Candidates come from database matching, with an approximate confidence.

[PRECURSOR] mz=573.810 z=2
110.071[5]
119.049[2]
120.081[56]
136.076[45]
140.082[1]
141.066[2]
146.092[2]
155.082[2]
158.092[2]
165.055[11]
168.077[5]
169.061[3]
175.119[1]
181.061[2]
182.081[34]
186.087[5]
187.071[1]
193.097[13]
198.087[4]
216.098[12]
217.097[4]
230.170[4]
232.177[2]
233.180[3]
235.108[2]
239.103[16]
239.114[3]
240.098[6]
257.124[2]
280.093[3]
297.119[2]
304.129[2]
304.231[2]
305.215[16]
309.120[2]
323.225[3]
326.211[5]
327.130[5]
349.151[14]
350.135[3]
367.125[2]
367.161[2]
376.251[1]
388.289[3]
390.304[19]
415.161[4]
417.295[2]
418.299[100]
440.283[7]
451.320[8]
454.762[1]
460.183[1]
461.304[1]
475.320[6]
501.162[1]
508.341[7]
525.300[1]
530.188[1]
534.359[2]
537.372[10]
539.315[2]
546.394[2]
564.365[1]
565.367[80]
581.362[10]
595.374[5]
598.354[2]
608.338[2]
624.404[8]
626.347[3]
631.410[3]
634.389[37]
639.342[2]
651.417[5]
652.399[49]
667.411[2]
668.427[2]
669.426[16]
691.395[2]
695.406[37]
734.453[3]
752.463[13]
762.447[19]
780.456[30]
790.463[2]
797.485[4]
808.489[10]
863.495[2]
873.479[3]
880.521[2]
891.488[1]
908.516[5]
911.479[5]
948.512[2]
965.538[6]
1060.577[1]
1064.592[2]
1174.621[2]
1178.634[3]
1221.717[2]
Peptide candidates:
1) (tmtpro)-LFSQQGY [secure]
Modified residues: a TMTpro tag on the N-terminus; Elemental formula: C47[13C]7H80N10[15N]2O15; Backbone bonds with an ion: 6 of 6; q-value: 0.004; Precursor neutral mass: 1145.605 Da; Specificity: one end was not made by the enzyme; Residues the ladder does not order: none
Ions assigned:
mz,ion
120.08,imm. F
136.08,imm. Y
158.09,int QG-CO
182.08,y1
186.09,int QG
198.09,int SQ-H2O
216.10,int SQ
217.10,int FS-H2O
235.11,int FS
239.10,y2
257.12,int QQ
305.22,intact tag
349.15,y3-H2O
350.14,y3-NH3
367.16,y3
390.30,a1
418.30,b1
537.37,a2
565.37,b2
624.40,a3
634.39,b3-H2O
652.40,b3
752.46,a4
762.45,b4-H2O
780.46,b4
880.52,a5
891.49,b5-NH3
908.52,b5
948.51,b6-NH3
965.54,b6

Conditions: The sample under study is from Rattus norvegicus. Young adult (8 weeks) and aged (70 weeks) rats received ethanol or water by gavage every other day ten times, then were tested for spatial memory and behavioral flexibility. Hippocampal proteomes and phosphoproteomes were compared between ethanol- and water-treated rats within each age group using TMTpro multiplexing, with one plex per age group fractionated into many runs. Sample conditions: material: hippocampus; time: aged (70 weeks old at start); tmt mix: ethanol gavage and water gavage rats; fraction: 10. For digestion, trypsin was used. The mass spectrometer used for acquisition was Q Exactive HF.